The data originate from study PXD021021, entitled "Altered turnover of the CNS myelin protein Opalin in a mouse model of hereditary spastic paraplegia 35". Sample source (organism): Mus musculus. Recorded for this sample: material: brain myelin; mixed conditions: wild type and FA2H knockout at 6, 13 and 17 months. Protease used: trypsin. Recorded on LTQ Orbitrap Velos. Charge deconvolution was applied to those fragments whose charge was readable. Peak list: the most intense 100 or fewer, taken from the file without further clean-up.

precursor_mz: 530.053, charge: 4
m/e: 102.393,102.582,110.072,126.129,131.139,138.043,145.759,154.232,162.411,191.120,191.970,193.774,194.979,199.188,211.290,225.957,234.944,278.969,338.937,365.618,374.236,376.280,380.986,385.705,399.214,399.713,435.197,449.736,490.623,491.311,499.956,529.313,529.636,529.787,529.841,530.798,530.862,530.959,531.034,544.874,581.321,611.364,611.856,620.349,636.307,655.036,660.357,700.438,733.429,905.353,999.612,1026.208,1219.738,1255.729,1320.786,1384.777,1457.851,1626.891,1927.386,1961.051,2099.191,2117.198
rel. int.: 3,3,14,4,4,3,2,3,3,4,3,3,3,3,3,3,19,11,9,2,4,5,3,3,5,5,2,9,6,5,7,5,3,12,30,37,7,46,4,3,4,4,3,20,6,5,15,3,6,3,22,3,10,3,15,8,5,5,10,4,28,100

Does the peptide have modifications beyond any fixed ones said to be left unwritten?
Yes. Modification(s): a TMT 6/10/11-plex tag on the N-terminus, deamidation on N4, a TMT 6/10/11-plex tag on K7 and a TMT 6/10/11-plex tag on K12.

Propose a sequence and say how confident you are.
(tmt)-FAPN(deam)HTK(tmt)ELEDK(tmt)
Probability correct: 95%

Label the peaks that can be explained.
y1 376.280, y2 491.311, y3 620.349, y4 733.429, y6 1219.738, y7 1320.786, y8 1457.851, b4 660.357, b5(2+) 399.214, b6(2+) 449.736, b7 1255.729, b8 1384.777, b9(3+) 499.956, b10 1626.891, b11(3+) 581.321, precursor 2117.198, immonium H 110.072, tag reporter 126.129, tag reporter 131.139, b5(2+) iso1 399.713